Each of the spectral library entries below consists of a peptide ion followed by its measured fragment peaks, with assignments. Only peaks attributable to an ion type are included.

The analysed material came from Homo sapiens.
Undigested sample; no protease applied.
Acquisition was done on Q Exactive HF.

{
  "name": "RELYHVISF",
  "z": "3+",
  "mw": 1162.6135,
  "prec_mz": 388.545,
  "mzs": [86.097,110.072,120.081,136.076,166.087,173.129,201.124,253.119,286.152,562.300,671.365,699.359,770.433,798.427,883.515,911.511,980.532,998.543],
  "intensities": [19,13,55,6,19,10,4,3,1,22,15,100,7,32,4,4,15,6],
  "annotation": ["Imm-L/I","Imm-H","Imm-F","Imm-Y","y1","int IS-28","int IS","y2","b2","b4","a5","b5","a6","b6","a7","b7","b8-18","b8"]
}
Assignment confidence: 0.99

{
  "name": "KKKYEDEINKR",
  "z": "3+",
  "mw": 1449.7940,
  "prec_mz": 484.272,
  "mzs": [129.103,136.076,175.120,257.198,265.676,303.216,396.717,417.258,530.343,533.764,641.375,659.385,774.412,903.456,921.471,1066.518,1194.616,1305.685,1322.712,1450.812],
  "intensities": [29,2,4,2,1,2,2,10,5,3,5,9,10,4,7,6,30,5,36,100],
  "annotation": ["b2^2","Imm-Y","y1","b2","y4^2","y2","b6^2","y3","y4","y8^2","y5-18","y5","y6","y7","b7","y8","y9","y10-17","y10","precursor"]
}
Assignment confidence: 0.99